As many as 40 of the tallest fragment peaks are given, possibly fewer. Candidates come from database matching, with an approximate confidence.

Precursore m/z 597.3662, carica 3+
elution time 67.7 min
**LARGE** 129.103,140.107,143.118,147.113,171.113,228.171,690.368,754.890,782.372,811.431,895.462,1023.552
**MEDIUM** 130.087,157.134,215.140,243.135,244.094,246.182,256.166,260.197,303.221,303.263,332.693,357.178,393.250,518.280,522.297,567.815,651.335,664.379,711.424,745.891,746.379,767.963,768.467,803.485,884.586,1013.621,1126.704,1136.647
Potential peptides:
1. K[Propionyl]ALTGHLEEVVLALLK (confidence 80%)
2. [Propionyl]-KALTGHLEEVVLALLK (confidence 5%)
The fragments leave the site open.
Source protein: Annexin A1 (ANXA1, P04083)
Position in protein: 98-113
Species: Homo sapiens
Measured neutral mass: 1789.077 Da
Ion assignments (top candidate): a2 = 228.171, y1-H2O = 129.103, y1 = 147.113, y1-NH3 = 130.087, y9 = 1013.621, y14++ isotope = 768.467, b2 = 256.166, b9++ = 518.280, b6++ = 332.693, y14++ = 767.963, b10++ = 567.815, y15++ = 803.485, a1 = 157.134, y13++ = 711.424, y8 = 884.586, y10 = 1126.704, y2 = 260.197, b6 = 664.379

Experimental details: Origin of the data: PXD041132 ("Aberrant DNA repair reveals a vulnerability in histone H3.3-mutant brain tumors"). Source organism: Homo sapiens. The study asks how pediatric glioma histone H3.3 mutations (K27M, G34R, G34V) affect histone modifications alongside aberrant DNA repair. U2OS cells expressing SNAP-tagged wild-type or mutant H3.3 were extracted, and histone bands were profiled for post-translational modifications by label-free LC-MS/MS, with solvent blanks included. The sample: strain: U2OS; material: cells (histone gel bands from total extract). The digestion used trypsin. Note that the data were acquired on Q Exactive HF with HCD fragmentation.